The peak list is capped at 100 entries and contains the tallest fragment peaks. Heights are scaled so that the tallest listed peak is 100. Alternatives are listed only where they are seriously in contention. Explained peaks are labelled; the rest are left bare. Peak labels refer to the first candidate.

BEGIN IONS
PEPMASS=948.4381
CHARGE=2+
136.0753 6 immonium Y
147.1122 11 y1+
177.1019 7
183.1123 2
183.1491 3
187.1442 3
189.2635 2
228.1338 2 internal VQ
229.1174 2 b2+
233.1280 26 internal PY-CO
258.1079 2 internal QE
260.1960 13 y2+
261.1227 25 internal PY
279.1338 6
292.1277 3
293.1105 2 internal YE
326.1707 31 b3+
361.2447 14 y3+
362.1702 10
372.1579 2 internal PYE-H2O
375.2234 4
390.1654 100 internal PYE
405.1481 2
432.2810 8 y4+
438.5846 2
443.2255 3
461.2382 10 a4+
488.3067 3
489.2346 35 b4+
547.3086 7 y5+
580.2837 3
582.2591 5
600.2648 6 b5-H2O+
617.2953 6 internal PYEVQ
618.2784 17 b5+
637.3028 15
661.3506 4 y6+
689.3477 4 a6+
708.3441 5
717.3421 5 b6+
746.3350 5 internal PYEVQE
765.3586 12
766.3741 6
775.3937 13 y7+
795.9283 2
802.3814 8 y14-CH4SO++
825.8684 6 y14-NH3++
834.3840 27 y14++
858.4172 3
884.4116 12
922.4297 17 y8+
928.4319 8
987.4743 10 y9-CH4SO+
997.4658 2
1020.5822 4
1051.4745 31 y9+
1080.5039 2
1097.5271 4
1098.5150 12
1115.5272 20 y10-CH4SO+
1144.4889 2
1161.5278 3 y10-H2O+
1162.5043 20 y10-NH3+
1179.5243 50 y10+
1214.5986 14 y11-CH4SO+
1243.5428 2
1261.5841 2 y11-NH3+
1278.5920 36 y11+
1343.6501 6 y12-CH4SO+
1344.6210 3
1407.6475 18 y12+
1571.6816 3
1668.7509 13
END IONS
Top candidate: (+27.99)-SLPYEVQEM(+15.99)NNDATLK (moderate, 80%); else S(+27.99)LPYEVQEM(+15.99)NNDATLK (very weak, 10%)
The site of the modification is ambiguous.
Organism: Flavobacterium johnsoniae
Observed mass: 1894.862 Da

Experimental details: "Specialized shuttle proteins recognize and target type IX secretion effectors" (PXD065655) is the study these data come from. Sample source (organism): Flavobacterium johnsoniae. The sample: strain: CJ1827 (streptomycin-resistant derivative of ATCC 17061); material: cell lysate; medium: Casitone Yeast Extract (CYE); extract: anti-GFP co-immunoprecipitation after DSSO cross-linking. The proteins had been digested by trypsin. Analysis was carried out on Q Exactive Plus. Multiply charged fragments may be listed at their singly charged m/z, since the data were charge-deconvoluted.